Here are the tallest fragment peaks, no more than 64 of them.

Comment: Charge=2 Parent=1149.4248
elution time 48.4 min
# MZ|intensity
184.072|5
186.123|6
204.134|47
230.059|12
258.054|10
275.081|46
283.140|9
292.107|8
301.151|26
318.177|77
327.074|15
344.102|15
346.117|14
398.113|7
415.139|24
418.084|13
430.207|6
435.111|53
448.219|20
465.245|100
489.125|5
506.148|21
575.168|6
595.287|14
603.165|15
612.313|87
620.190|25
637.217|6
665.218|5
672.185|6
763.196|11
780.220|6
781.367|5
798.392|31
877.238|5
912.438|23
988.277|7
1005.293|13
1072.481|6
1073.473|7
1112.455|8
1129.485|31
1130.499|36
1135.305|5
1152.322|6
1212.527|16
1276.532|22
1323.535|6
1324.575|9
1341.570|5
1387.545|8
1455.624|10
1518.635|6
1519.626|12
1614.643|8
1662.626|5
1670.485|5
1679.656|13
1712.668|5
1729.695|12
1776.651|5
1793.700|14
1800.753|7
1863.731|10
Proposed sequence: C(+57.02)NC(+57.02)ANC(+57.02)NQM(+15.99)GC(+57.02)NWFFNGK, probability 0.99
PTMs: carbamidomethylation on C1, carbamidomethylation on C3, carbamidomethylation on C6, oxidation on M9 and carbamidomethylation on C11; Monoisotopic mass: 2296.8329 Da; Precursor error: +0.9 ppm; Matched intensity: 72%; Bonds covered: 13 of 17; From protein: Uncharacterized protein (SMACR_09497, A0A8S8ZJV8); Protein's organism: Sordaria macrospora; Neutral mass: 2296.835 Da; Order taken from the database: C1-N2, N7-Q8, G10-C11, G17-K18
Matched peaks:
* 204.134 = y2
* 318.177 = y3
* 465.245 = y4
* 612.313 = y5
* 798.392 = y6
* 912.438 = y7
* 1129.485 = y9
* 1276.532 = y10
* 1518.635 = y12
* 1863.731 = y15
* 275.081 = b2
* 435.111 = b3
* 506.148 = b4
* 620.190 = b5
* 780.220 = b6
* 186.123 = y2-H2O
* 301.151 = y3-NH3
* 448.219 = y4-NH3
* 595.287 = y5-NH3
* 781.367 = y6-NH3
* 1112.455 = y9-NH3
* 1212.527 = y10-CH4SO
* 1387.545 = y11-NH3
* 258.054 = b2-NH3
* 418.084 = b3-NH3
* 489.125 = b4-NH3
* 603.165 = b5-NH3
* 763.196 = b6-NH3
* 877.238 = b7-NH3
* 1005.293 = b8-NH3
* 1152.322 = b9-NH3
* 346.117 = int NC(+57.02)A

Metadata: The biological material was derived from Sordaria macrospora. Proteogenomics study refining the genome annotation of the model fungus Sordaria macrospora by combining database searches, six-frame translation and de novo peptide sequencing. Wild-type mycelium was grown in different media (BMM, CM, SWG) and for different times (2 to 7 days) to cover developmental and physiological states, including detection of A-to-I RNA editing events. Experimental condition: strain: R19027 (wild type); genotype: wild type; genome: PRJNA391581; material: mycelium; time: 7 days; medium: BMM liquid medium; method: trypsin digestion, pH 8. The proteins were cleaved with trypsin.